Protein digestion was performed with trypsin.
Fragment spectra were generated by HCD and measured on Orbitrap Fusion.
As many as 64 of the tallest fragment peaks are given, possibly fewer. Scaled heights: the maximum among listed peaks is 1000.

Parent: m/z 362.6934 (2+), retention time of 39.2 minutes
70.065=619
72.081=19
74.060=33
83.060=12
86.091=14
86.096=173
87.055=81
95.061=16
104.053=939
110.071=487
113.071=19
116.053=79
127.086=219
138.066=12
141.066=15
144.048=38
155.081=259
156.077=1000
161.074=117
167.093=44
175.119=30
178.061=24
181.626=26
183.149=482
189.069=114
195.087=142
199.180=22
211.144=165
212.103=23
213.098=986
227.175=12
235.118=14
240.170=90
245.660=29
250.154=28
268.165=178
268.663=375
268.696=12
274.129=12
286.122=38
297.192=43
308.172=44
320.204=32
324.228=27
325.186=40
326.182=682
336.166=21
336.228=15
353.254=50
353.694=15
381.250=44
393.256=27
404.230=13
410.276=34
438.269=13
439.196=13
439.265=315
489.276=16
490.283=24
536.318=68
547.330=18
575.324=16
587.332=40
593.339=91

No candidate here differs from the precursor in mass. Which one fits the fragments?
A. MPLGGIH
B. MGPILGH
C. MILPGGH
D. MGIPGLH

Option B, MGPILGH.

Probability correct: 99%
Identified fragments:
mz,ion
70.065,P immonium
86.096,L/I immonium
104.053,M immonium
110.071,H immonium
127.086,int. GP-28
138.066,y1-18
155.081,int. GP
156.077,y1
161.074,a2
183.149,int. PI-28
189.069,b2
195.087,y2-18
199.180,int. IL-28
211.144,int. PI
213.098,y2
227.175,int. IL
268.165,int. GPI
268.663,y5^2+
286.122,b3
308.172,y3-18
324.228,int. PIL
326.182,y3
381.250,int. GPIL
439.265,y4
536.318,y5
593.339,y6